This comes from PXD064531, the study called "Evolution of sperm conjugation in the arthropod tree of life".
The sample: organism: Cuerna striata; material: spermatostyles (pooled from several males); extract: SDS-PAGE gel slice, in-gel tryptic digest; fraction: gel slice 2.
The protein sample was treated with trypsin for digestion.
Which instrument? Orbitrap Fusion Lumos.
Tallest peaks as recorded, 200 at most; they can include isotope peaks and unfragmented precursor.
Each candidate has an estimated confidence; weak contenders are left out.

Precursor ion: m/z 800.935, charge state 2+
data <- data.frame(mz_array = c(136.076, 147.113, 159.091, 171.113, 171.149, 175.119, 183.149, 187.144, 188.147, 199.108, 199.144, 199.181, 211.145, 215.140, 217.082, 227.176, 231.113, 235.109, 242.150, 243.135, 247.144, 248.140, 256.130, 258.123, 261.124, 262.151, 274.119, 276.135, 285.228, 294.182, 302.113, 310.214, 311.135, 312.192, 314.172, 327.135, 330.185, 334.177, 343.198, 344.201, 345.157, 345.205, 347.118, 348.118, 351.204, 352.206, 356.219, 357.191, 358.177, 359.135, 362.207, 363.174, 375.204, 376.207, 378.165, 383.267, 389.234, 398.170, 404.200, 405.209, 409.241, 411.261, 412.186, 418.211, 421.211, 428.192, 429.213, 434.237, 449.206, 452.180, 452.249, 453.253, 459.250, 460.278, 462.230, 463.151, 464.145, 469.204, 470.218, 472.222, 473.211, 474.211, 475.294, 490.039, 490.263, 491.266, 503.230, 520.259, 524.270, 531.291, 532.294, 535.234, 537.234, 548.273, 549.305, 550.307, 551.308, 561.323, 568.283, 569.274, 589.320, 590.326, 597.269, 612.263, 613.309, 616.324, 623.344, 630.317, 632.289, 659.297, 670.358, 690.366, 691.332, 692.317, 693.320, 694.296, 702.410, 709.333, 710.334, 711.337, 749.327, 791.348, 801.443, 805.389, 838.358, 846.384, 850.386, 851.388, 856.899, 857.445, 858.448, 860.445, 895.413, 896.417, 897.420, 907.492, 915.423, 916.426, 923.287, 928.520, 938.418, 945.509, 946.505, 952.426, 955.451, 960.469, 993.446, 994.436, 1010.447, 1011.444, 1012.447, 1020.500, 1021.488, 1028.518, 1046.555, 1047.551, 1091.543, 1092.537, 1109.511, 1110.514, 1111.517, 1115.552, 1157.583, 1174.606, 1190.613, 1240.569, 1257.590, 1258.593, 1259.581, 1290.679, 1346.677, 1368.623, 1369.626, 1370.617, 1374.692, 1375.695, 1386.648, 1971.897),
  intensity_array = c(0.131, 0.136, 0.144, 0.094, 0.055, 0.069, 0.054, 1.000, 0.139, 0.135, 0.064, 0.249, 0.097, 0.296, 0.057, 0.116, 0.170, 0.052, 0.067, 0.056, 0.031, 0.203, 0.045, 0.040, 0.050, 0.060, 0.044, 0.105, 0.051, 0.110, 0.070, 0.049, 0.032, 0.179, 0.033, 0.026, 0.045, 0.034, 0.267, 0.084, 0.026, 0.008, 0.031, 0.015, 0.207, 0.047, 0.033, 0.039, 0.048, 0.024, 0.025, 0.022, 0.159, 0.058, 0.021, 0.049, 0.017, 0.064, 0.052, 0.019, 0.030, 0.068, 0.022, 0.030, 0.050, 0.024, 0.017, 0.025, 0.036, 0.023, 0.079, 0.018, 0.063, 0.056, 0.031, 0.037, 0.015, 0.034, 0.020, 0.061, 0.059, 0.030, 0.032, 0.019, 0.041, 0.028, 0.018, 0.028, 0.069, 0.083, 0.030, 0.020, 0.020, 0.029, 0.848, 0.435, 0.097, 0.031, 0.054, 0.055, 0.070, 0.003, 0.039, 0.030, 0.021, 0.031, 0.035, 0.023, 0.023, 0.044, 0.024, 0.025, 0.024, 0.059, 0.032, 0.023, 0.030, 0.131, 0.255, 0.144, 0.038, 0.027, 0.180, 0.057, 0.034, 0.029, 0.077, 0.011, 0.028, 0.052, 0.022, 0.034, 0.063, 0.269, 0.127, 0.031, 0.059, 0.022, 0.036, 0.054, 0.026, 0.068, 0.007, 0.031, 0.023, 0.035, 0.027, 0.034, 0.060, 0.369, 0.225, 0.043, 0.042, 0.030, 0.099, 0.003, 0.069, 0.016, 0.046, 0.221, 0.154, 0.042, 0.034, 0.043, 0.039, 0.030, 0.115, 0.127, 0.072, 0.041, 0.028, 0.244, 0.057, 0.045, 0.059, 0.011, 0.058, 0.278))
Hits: {"TPLVVAYYAVDYVK": "90%"}
PTMs: none | Bond coverage: 11 of 13 | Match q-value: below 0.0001 | Protein match: Protein disulfide-isomerase (g.28161, A0A1B6EMG6) | Protein positions: 249-262 | Precursor neutral mass: 1599.855 Da | Stretches of unproven order: T1-P2, Y12-V13
Peak assignments:
* 136.076 = immonium Y
* 147.113 = y1
* 171.113 = a2
* 199.108 = b2
* 294.182 = b3-H2O
* 312.192 = b3
* 383.267 = a4
* 409.241 = y3
* 411.261 = b4
* 524.270 = y4
* 623.344 = y5
* 857.445 = y7
* 858.448 = y7+i
* 907.492 = b8
* 1020.500 = y8
* 1091.543 = y9
* 1092.537 = y9+i
* 1174.606 = b11-H2O
* 1190.613 = y10
Looks chimeric with: TIQFVDWC(cam)PTGFK, 2+, precursor 799.89. Ions: b2 215.140, b3 343.198, y3 351.204, y4 452.249, b4 490.263, y5 549.305, y6 709.333, y7 895.413, y8 1010.447, y9 1109.511